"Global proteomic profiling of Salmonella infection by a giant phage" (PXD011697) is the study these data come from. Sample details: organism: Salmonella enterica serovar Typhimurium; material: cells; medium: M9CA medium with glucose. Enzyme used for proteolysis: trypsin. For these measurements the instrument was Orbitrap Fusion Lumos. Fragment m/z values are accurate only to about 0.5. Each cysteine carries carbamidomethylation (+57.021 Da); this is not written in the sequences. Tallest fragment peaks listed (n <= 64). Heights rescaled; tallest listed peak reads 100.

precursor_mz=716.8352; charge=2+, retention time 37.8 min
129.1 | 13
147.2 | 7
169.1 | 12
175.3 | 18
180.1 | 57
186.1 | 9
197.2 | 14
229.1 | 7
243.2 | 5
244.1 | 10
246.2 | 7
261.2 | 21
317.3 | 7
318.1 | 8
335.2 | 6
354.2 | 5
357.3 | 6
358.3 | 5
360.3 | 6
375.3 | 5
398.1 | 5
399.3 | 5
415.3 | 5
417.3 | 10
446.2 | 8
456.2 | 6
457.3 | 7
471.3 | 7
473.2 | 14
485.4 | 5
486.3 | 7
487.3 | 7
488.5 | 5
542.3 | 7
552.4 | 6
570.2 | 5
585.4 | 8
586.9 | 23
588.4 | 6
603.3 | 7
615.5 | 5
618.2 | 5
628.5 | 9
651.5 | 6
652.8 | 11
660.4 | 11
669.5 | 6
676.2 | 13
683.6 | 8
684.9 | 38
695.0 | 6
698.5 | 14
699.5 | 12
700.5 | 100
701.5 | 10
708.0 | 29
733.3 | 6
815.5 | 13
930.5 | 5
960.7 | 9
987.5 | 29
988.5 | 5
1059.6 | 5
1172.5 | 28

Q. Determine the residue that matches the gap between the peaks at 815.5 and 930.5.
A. Delta = 115.0; match: aspartate (D) (residue mass 115.0).

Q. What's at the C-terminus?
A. It is arginine (R).

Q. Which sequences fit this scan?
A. {"LM[Oxidation]GQGDDPWGGKR": 0.99}

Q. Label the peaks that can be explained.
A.
- y1 +R, 175.3
- y3 +GK, 360.3
- y4 +G, 417.3
- y5 +W, 603.3
- y6 +P, 700.5
- y7 +D, 815.5
- y8 +D, 930.5
- y9 +G, 987.5
- y11 +GQ, 1172.5
- y11++, 586.9
- y12++ +M[Oxidation], 660.4
- b2 +LM[Oxidation], 261.2
- b3 +G, 318.1
- b4 +Q, 446.2
- b7 +GDD, 733.3
- y5-H2O, 585.4
- b2-H2O, 243.2
- b2-NH3, 244.1
- b5-NH3, 486.3
- precursor-H2O++, 708.0
- y6 iso1, 701.5

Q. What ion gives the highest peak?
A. m/z 700.5 is due to y6, that is, the last 6 residues (PWGGKR), charge 1+.